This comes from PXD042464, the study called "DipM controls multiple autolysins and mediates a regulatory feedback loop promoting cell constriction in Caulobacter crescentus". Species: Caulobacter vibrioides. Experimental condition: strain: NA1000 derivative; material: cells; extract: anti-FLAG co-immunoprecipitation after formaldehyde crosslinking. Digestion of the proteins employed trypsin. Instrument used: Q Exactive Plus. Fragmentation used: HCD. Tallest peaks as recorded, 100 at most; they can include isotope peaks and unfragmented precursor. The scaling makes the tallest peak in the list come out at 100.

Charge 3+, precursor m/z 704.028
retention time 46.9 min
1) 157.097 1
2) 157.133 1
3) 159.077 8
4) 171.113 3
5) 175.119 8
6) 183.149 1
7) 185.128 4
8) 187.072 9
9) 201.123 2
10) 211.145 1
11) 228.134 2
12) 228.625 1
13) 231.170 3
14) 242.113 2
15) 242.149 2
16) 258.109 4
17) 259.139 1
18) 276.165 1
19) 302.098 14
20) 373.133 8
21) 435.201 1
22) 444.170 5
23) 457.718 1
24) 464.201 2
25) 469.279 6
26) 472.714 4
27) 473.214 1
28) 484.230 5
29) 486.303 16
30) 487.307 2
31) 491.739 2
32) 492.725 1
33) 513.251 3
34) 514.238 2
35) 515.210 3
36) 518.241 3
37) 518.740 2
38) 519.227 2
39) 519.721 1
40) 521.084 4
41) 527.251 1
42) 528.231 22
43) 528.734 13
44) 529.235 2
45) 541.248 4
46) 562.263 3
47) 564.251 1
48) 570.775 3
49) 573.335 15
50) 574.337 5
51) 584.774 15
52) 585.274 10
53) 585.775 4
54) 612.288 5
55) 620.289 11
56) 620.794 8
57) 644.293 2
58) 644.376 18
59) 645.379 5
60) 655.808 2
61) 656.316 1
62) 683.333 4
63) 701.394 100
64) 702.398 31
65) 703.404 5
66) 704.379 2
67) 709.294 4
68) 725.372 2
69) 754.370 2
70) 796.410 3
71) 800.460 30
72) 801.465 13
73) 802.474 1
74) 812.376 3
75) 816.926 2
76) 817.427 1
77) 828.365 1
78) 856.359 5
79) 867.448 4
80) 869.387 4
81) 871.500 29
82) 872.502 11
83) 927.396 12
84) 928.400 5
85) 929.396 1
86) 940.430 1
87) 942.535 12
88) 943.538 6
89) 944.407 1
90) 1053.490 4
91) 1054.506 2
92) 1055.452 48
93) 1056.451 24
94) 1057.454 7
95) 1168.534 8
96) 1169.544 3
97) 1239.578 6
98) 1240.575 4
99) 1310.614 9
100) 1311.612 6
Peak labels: y1+ +R (175.12) | y2+ +T (276.17) | y4+ +PI (486.30) | y5+ +S (573.34) | y6+ +A (644.38) | y7+ +G (701.39) | y8+ +V (800.46) | y9+ +A (871.50) | y10+ +A (942.54) | b2+ +DA (187.07) | b3+ +D (302.10) | b4+ +A (373.13) | b5+ +A (444.17) | b6+ +A (515.21) | b8+ +GH (709.29) | b9+ +F (856.36) | b10+ +A (927.40) | b10++ (464.20) | b11+ +Q (1055.45) | b11++ (528.23) | b12+ +I (1168.53) | b12++ (584.77) | b13+ +A (1239.58) | b13++ (620.29) | b14+ +A (1310.61) | b14++ (655.81) | y2-NH3+ (259.14) | y4-NH3+ (469.28) | b11-H2O++ (519.23) | b11-NH3++ (519.72) | a2+ (159.08) | a9+ (828.37) | VG internal (157.10) | IA-CO internal (157.13) | AV internal (171.11) | PI-CO internal (183.15) | IA internal (185.13) | PI internal (211.15) | AVG internal (228.13) | QI internal (242.15) | ADA internal (258.11) | HFAQ internal (484.23) | y4+ isotope (487.31) | b11++ isotope (528.73) | b11++ 2nd isotope (529.24) | y5+ isotope (574.34) | b12++ isotope (585.27) | b12++ 2nd isotope (585.78) | b13++ isotope (620.79) | y6+ isotope (645.38) | b14++ isotope (656.32) | y7+ isotope (702.40) | y7+ 2nd isotope (703.40) | y8+ isotope (801.47) | y8+ 2nd isotope (802.47) | y9+ isotope (872.50) | b10+ isotope (928.40) | b10+ 2nd isotope (929.40) | y10+ isotope (943.54) | b11+ isotope (1056.45) | b11+ 2nd isotope (1057.45) | b12+ isotope (1169.54) | b13+ isotope (1240.58) | b14+ isotope (1311.61)
Call: DADAAAGHFAQIAAVGASPITR (0.99)
Modified residues: none
Share of listed intensity explained: 88%
Bond coverage: 18 of 21
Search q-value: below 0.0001
Species: Caulobacter vibrioides
Order not shown by the fragments: D1-A2, G7-H8, P19-I20